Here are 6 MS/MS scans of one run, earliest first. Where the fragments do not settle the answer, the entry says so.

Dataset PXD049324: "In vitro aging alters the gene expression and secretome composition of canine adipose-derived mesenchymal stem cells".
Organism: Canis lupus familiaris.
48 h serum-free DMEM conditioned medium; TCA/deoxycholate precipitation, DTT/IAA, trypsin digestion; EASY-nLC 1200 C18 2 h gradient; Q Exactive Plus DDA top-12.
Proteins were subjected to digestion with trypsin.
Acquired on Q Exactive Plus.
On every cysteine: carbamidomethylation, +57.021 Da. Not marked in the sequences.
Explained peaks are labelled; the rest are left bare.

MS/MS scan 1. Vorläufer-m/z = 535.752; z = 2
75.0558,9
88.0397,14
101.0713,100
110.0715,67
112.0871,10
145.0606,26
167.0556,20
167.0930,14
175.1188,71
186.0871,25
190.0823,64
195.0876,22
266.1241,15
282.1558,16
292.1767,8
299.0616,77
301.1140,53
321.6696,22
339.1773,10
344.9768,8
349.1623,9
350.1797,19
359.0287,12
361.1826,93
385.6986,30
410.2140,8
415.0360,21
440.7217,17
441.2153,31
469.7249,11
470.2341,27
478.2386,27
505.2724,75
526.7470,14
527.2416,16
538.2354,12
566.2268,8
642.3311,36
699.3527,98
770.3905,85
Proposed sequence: no confident match

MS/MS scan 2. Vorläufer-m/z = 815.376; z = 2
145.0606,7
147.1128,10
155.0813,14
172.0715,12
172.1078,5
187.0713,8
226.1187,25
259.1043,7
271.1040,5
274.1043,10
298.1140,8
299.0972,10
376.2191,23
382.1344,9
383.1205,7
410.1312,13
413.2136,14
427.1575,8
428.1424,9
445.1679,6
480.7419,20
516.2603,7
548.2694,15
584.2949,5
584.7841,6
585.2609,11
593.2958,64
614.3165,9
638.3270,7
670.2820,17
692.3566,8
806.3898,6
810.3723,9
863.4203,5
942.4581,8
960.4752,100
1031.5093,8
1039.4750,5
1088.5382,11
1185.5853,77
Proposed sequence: unknown

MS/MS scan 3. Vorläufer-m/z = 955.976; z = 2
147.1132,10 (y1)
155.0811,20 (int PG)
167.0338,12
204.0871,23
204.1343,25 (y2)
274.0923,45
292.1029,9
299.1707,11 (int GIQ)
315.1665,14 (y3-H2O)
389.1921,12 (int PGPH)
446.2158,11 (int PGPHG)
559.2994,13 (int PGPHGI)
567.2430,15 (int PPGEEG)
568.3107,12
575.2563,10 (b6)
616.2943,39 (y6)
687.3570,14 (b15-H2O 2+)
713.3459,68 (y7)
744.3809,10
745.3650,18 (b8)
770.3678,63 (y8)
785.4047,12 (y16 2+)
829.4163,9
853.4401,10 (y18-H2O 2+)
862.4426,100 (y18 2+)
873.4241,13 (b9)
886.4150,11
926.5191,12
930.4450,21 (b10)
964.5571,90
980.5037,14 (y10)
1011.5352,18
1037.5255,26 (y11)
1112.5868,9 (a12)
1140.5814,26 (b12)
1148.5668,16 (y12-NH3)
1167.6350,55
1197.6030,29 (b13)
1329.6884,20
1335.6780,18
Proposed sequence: GEPGPHGIQGPIGPPGEEGK with an M+1 precursor
Confidence: 99%
Elemental formula: C83H128N24O28
Calculated mass: 1908.9330 Da

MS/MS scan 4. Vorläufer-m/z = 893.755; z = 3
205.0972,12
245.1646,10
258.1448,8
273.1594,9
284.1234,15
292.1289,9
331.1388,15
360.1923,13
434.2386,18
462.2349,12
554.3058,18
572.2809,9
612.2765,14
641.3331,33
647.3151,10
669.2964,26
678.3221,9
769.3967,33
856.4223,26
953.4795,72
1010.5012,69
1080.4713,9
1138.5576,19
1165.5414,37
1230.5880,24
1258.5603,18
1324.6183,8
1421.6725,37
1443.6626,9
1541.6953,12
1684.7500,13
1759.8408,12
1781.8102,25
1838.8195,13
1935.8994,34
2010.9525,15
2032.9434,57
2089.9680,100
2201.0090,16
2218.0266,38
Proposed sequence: no peptide assigned

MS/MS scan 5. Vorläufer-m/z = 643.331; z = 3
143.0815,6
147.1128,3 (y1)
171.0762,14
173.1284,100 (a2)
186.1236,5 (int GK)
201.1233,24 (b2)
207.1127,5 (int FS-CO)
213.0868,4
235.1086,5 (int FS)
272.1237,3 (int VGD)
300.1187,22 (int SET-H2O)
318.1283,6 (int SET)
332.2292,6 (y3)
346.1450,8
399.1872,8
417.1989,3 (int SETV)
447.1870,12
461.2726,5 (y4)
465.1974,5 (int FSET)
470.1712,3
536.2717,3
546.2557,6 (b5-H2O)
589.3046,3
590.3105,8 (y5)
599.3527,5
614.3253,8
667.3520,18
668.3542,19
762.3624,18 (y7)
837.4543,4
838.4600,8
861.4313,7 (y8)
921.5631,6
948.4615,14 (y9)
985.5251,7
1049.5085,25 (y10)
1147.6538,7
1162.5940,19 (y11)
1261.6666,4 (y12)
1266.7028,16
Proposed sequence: TVFSETVITSVGDEEGKK with an M+2 precursor
Confidence: 99%
Elemental formula: C83H136N20O32
Calculated mass: 1924.9630 Da

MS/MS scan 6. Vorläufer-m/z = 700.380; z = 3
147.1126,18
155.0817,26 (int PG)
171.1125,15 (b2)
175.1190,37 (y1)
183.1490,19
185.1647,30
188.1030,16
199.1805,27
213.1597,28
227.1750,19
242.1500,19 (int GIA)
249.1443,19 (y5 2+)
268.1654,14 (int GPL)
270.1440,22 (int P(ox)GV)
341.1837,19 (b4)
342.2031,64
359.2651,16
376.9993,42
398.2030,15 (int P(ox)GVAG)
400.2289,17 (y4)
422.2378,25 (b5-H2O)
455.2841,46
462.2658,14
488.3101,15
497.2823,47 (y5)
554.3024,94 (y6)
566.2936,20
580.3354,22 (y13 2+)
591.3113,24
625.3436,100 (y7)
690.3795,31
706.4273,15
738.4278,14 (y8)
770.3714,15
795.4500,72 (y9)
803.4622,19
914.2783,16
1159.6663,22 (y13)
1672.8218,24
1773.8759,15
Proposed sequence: GLP(ox)GVAGSVGEPGPLGIAGPPGAR
Confidence: 35%
Other candidates: something unlisted, 65%